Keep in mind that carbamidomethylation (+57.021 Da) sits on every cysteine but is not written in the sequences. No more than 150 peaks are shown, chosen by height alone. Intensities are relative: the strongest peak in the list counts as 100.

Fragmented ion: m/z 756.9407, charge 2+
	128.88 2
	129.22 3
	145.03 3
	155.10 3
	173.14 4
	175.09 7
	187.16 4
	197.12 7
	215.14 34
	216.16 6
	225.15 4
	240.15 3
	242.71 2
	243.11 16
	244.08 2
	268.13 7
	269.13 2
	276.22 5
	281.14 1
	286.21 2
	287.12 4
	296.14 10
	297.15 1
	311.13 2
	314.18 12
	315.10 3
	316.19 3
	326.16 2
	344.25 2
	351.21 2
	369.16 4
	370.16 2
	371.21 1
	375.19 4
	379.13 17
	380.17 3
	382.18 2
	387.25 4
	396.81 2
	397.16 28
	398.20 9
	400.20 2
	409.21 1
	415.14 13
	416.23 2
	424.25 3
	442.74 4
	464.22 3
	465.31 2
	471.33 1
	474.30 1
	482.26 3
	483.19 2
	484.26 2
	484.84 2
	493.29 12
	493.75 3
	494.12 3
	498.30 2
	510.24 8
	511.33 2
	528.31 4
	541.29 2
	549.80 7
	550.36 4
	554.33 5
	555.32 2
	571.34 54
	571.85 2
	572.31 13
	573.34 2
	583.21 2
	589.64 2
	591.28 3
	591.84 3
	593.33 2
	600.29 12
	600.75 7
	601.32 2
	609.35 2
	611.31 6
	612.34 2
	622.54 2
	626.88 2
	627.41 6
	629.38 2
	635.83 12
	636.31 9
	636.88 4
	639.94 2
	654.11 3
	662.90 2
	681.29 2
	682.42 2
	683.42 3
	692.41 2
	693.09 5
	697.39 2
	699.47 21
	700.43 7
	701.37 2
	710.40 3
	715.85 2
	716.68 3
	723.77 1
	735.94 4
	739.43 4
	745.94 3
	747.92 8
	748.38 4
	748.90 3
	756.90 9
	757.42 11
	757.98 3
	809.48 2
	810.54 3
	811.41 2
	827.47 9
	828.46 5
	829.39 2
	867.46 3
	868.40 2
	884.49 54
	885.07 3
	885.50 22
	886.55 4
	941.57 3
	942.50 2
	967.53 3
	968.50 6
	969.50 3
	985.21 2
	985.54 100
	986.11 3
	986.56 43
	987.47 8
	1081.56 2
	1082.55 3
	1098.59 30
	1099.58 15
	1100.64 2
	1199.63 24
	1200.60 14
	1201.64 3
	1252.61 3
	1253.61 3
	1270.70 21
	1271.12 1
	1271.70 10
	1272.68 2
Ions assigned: 175.09 [y1]; 215.14 [a2]; 225.15 [b2-H2O]; 243.11 [b2]; 276.22 [y2]; 296.14 [b3-H2O]; 314.18 [b3]; 375.19 [y3]; 387.25 [a4]; 397.16 [b4-H2O]; 398.20 [b4-H2O 13C]; 415.14 [b4]; 416.23 [b4 13C]; 493.29 [y9(2+)]; 510.24 [b5-H2O]; 511.33 [b5-H2O 13C]; 528.31 [b5]; 554.33 [y5-NH3]; 555.32 [y5-NH3 13C]; 571.34 [y5]; 600.29 [y11(2+)]; 611.31 [b6-H2O]; 612.34 [b6-H2O 13C]; 635.83 [y12(2+)]; 699.47 [y6]; 700.43 [y6 13C]; 747.92 [prec-H2O(2+)]; 827.47 [y7]; 828.46 [y7 13C]; 867.46 [y8-NH3]; 868.40 [y8-NH3 13C]; 884.49 [y8]; 942.50 [b9]; 967.53 [y9-H2O]; 968.50 [y9-NH3]; 969.50 [y9-NH3 13C]; 985.54 [y9]; 1098.59 [y10]; 1099.58 [y10 13C]; 1199.63 [y11]; 1200.60 [y11 13C]; 1270.70 [y12]
Shortlist:
- EIATITGQKPVVTR, probability 99%
PTMs: none
Formula: C66H117N19O21
Calculated mass: 1511.8671 Da
Explained intensity: 59%
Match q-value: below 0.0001
From protein: Large ribosomal subunit protein uL5 (rplE, Q110B9)
Protein positions: 57-70

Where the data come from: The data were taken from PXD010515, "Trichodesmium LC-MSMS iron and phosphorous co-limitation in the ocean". Species sampled: Trichodesmium erythraeum IMS101. The sample: strain: IMS101. Enzyme used for proteolysis: trypsin. Recorded on Orbitrap Fusion. MS2 resolution: low (0.5 m/z tolerance).